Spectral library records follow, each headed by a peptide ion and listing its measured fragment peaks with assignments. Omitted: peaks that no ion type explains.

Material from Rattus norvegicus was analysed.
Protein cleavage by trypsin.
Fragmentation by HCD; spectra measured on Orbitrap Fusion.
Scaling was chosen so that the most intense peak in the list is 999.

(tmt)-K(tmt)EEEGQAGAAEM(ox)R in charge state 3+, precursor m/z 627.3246
175.119 277 y1
230.171 247 tag ion
258.156 238 y2-CH4SO
358.739 67 b2^2
423.263 116 b3^2
487.782 96 b4^2
516.294 107 b5^2
529.276 53 y5-CH4SO
580.324 194 b6^2
586.296 85 y6-CH4SO
605.994 999 prec-CH4SO^3
615.842 177 b7^2
644.352 338 b8^2
657.334 92 y7-CH4SO
679.872 387 b9^2
715.392 104 b10^2
779.913 130 b11^2
842.415 81 y9-CH4SO
Match probability: 99%